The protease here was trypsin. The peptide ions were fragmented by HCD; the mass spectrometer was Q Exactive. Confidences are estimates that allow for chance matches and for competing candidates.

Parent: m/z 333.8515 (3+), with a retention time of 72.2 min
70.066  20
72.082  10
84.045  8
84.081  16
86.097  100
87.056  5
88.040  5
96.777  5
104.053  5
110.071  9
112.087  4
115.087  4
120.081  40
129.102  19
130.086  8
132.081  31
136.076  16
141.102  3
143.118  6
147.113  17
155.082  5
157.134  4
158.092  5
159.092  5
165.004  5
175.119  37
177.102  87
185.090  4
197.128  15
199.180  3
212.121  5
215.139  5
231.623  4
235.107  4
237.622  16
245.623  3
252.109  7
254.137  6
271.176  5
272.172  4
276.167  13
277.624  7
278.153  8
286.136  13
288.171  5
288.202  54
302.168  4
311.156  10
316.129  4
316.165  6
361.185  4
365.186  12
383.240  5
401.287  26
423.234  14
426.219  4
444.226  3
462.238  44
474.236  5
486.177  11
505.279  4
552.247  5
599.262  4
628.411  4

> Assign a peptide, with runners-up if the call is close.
{"SM(ox)HNLLLR": "firm"}

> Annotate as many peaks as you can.
175.119 → y1
288.202 → y2
401.287 → y3
628.411 → y5
383.240 → y6^2
486.177 → b4
599.262 → b5
158.092 → y1-17
271.176 → y2-17
86.097 → immonium L/I
87.056 → immonium N
104.053 → immonium M
110.071 → immonium H
112.087 → immonium R-17

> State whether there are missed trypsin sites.
Count: 0.

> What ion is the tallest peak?
m/z: 86.097 | Ion: immonium L/I | Description: the immonium ion of leucine or isoleucine